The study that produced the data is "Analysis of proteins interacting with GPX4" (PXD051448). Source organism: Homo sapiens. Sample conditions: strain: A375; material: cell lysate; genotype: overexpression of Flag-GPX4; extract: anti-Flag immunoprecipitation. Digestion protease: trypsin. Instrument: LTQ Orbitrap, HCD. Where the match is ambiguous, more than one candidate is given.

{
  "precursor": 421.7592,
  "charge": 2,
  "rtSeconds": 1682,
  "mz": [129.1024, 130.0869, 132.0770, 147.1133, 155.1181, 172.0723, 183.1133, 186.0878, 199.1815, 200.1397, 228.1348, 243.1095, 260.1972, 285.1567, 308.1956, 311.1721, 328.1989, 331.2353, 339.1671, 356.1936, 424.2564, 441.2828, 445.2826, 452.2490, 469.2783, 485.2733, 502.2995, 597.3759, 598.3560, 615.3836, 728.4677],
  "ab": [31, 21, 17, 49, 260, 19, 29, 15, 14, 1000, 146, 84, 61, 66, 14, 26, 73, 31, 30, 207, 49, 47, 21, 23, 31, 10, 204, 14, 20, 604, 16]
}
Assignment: (cam)-GILGNAIK
Confidence in the match: highly likely
Molecular formula: C37H67N11O11
Calculated mass: 841.5022 Da
Mass error: +2.0 ppm
Backbone bonds with an ion: 7 of 7
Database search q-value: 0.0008
Protein: Phospholipid hydroperoxide glutathione peroxidase GPX4 (GPX4, P36969)
Protein positions: 155-162
Residues the ladder does not order: none
Explained peaks: 129.10 -> y1-H2O; 130.09 -> y1-NH3; 147.11 -> y1; 172.07 -> int GN; 186.09 -> int NA; 200.14 -> a2; 228.13 -> b2; 243.11 -> int GNA; 260.20 -> y2; 285.16 -> int LGN; 308.20 -> y6++; 331.24 -> y3; 356.19 -> int LGNA; 445.28 -> y4; 485.27 -> y5-NH3; 502.30 -> y5; 598.36 -> y6-NH3; 615.38 -> y6; 728.47 -> y7